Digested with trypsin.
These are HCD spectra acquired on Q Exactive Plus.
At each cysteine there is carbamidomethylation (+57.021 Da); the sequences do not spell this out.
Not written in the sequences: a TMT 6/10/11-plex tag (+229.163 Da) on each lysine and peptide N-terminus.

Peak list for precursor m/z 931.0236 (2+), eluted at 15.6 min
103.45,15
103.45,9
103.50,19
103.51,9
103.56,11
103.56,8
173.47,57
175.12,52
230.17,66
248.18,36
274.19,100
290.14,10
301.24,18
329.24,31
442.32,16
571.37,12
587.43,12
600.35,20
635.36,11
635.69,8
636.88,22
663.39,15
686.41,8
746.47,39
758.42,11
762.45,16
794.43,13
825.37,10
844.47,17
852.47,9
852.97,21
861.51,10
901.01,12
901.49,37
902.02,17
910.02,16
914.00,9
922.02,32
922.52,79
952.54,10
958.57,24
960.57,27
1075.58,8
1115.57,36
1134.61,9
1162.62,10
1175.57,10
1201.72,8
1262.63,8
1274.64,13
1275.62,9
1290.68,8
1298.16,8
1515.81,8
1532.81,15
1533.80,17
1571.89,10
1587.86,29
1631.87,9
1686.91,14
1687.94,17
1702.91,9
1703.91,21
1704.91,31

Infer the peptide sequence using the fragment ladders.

The 2+ precursor at m/z 931.0236 corresponds to a neutral mass of 1860.033 Da.

The y ions, taken from the C-terminus, build up from water plus a proton (19.018):
y1 175.12: +156.10 = R
y2 274.19: +99.07 = V
y4 746.47: +472.28 = possibly D + K(+229.16) (order not shown)
y5 861.51: +115.04 = D
y6 960.57: +99.06 = V
y7 1075.58: +115.01 = D
y8 1162.62: +87.04 = S
y9 1290.68: +128.06 = Q
y11 1532.81: +242.13 = possibly E + L/I (order not shown)
Spacing between the final y ion and MH+: 328.23 = V with the terminal +229.16

b ladder, starting at 1.007 for a proton, read from the N-terminus:
b1 329.24: +328.23 = V with the terminal +229.16
b2 442.32: +113.08 = L/I
b3 571.37: +129.05 = E
b(n) 901.49: +330.12 = an unassigned stretch
b(n) 1115.57: +214.08 = possibly D + V (order not shown)
b(n) 1587.86: +472.29 = possibly D + K(+229.16) (order not shown)
b(n) 1686.91: +99.05 = V
From the last b ion to the whole peptide (MH+ - H2O): 156.12 = R

These steps get as far as VLEQSDVD<472.29>VR, leaving the gaps open. I and L are not distinguished.

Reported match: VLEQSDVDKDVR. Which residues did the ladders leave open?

472.29 = K(tmt)D (calculated 472.285)
Whole peptide: calculated 1860.036 Da, measured 1860.033.

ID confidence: very strong, 99%
Matched peaks: 175.12 (y(1)), 230.17 (intact tag), 274.19 (y(2)), 301.24 (a(1)), 329.24 (b(1)), 442.32 (b(2)), 571.37 (b(3)), 746.47 (y(4)), 794.43 (b(10) 2+), 844.47 (y(5)-NH3), 861.51 (y(5)), 901.49 (b(6)), 922.02 (p-H2O 2+), 922.52 (p-NH3 2+), 960.57 (y(6)), 1075.58 (y(7)), 1115.57 (b(8)), 1162.62 (y(8)), 1290.68 (y(9)), 1532.81 (y(11)), 1533.80 (y(11) M+1), 1587.86 (b(10)), 1686.91 (b(11))